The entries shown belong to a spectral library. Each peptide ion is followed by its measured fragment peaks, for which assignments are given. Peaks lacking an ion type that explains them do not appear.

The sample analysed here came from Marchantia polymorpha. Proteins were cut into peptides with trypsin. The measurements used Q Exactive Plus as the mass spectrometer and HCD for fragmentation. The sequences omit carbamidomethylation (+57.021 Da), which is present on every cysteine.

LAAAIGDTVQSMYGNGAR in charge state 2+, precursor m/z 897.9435
101.0714 3 immonium Q
136.0757 4 immonium Y
157.1333 8 a2
175.1188 14 y1
185.1283 24 b2
214.1189 10 internal AAA
228.1340 4 internal VQ
256.1652 44 b3
286.1396 5 internal IGD
299.2077 21 a4
303.1772 7 y3
327.2023 69 b4
412.2921 12 a5
417.2198 4 y4
440.2883 8 b5
474.2438 14 y5
612.3327 4 b7
637.3062 15 y6
695.3781 3 b8-H2O
734.8438 4 y14++
768.3474 9 y7
855.3766 31 y8
965.4160 4 y9-H2O
966.4000 5 y9-NH3
983.4372 40 y9
1082.5043 22 y10
1183.5481 22 y11
1298.5770 18 y12
1337.5900 8 y13-H2O
1355.5995 100 y13
1468.6841 26 y14
1539.7072 4 y15
1610.7523 4 y16
Estimated confidence: confident, 99%

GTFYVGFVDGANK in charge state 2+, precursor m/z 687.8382
120.0807 95 immonium F
129.0657 4 internal GA
129.1020 20 y1-H2O
130.0860 4 y1-NH3
131.0814 6 a2
136.0753 27 immonium Y
141.0654 4 b2-H2O
147.1126 9 y1
159.0760 6 b2
186.0865 9 internal AN
235.1431 10 internal YV-CO
244.1292 4 y2-NH3
247.1435 3 internal FV
261.1546 16 y2
263.1393 4 internal YV
283.1431 25 internal FY-CO
288.1332 63 b3-H2O
304.1640 3 internal VGF
306.1436 22 b3
311.1377 17 internal FY
332.1924 4 y3
389.2134 30 y4
441.2126 14 a4
469.2061 14 b4
487.2144 4 y5-NH3
504.2400 21 y5
550.2609 5 b5-H2O
603.3090 17 y6
750.3776 14 y7
807.3967 100 y8
906.4651 56 y9
1069.5265 25 y10
1216.6005 5 y11
Estimated confidence: confident, 99%

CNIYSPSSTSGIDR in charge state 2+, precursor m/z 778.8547
133.0428 11 a1
136.0751 13 immonium Y
175.1186 21 y1
258.0533 11 b2-NH3
258.1433 10 internal SGI
275.0799 84 b2
290.1447 4 y2
360.1686 27 a3
371.1363 5 b3-NH3
388.1634 55 b3
551.2254 5 b4
620.2426 4 b5-H2O
638.2596 7 b5
648.3236 6 y6
769.8463 8 precursor-H2O++
770.3401 11 precursor-NH3++
822.3864 5 y8
919.4447 100 y9
988.4730 6 y10-H2O
1006.4799 60 y10
1169.5442 75 y11
1282.6196 18 y12
Estimated confidence: confident, 99%

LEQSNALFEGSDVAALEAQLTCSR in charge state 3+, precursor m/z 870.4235
101.0709 11 immonium Q
102.0548 8 immonium E
120.0802 19 immonium F
157.1326 11 internal AL-CO
175.1178 12 y1
185.1268 10 internal AL
200.1011 7 internal AQ
215.1378 16 a2
242.1471 6 internal QL
243.1317 31 b2
256.1630 6 internal AAL
262.1493 23 y2
277.1165 6 internal FE
314.1686 12 internal ALE
371.1878 11 b3
385.2055 6 internal AALE
389.1273 11 internal EGSD
422.1785 58 y3
523.2258 97 y4
625.2877 6 b6-H2O
626.2713 12 b6-NH3
636.3093 61 y5
643.3029 25 b6
739.3575 19 b7-NH3
747.3392 9 y6-NH3
756.3845 27 b7
764.3679 61 y6
818.3773 8 y7-NH3
835.4031 89 y7
903.4553 15 b8
946.4363 7 y8-H2O
947.4145 7 y8-NH3
964.4452 100 y8
1032.4907 12 b9
1077.5254 46 y9
1148.5619 39 y10
1219.6013 33 y11
1291.5692 30 b12
1461.6609 6 b14
Estimated confidence: confident, 99%

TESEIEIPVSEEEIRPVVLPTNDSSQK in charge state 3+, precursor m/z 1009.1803
197.1276 2 internal PV
199.0702 2 internal ES-H2O
203.1021 8 a2
215.1385 2 internal EI-CO
217.0815 5 internal ES
231.0970 14 b2
243.1333 5 internal EI
300.1186 3 b3-H2O
318.1287 5 b3
330.1650 5 internal SEI
346.1232 2 internal ESE
362.2029 1 y3
372.1752 1 internal EIE
413.2032 2 internal PVSE
419.1761 2 a4
429.1604 10 b4-H2O
447.1707 11 b4
449.2347 6 y4
459.2075 8 internal ESEI
532.2595 3 a5
542.2443 7 b5-H2O
560.2549 6 b5
661.3013 1 a6
671.2867 11 b6-H2O
689.2970 11 b6
784.3701 4 b7-H2O
802.3805 4 b7
876.4035 9 y8
906.4791 2 y16++
971.0030 2 y17++
989.4882 3 y9
1014.5140 6 y18++
1064.0527 2 y19++
1103.5715 3 y20-H2O++
1104.0659 6 y20-NH3++
1112.5743 100 y20++
1169.1162 19 y21++
1224.6353 4 y22-H2O++
1233.6438 20 y22++
1284.6741 2 y12
1290.1857 8 y23++
1398.2112 5 y25++
Estimated confidence: confident, 99%